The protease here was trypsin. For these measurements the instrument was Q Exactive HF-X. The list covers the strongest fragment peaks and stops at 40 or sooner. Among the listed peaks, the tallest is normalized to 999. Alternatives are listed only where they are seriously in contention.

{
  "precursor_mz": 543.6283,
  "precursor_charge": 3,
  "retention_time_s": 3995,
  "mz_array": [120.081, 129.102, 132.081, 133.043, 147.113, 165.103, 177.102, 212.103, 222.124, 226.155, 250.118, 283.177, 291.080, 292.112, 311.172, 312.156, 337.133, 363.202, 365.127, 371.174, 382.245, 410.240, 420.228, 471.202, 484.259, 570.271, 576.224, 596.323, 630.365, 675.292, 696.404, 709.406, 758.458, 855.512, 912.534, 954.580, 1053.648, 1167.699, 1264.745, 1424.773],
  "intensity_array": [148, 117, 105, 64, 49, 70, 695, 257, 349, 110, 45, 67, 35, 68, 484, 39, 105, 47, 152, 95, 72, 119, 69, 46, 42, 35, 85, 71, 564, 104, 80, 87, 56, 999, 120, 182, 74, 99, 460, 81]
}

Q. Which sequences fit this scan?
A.
#1 [+57.0215]-FC[+57.0215]PNVVPKPLC[+57.0215]IK (fairly high)

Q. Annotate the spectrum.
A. 120.081 = imm. F; 129.102 = y1-H2O; 133.043 = imm. C(cam); 147.113 = y1; 177.102 = a1; 212.103 = internal PN; 226.155 = internal PK; 311.172 = internal PNV; 337.133 = a2; 365.127 = b2; 371.174 = internal PLC[+57.0215]; 410.240 = internal PNVV; 420.228 = y3; 471.202 = internal C[+57.0215]PNV; 484.259 = internal PLC[+57.0215]I; 576.224 = b4; 596.323 = b10-H2O++; 630.365 = y5; 675.292 = b5; 709.406 = internal PKPLC[+57.0215]I; 758.458 = y6; 855.512 = y7; 954.580 = y8; 1053.648 = y9; 1167.699 = y10; 1264.745 = y11; 1424.773 = y12

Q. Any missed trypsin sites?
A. The peptide contains none.

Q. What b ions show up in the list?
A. b2, b4 and b5.

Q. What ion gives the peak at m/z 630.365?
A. The m/z 630.365 peak is y5, meaning the last 5 residues (PLCIK), charge 1+.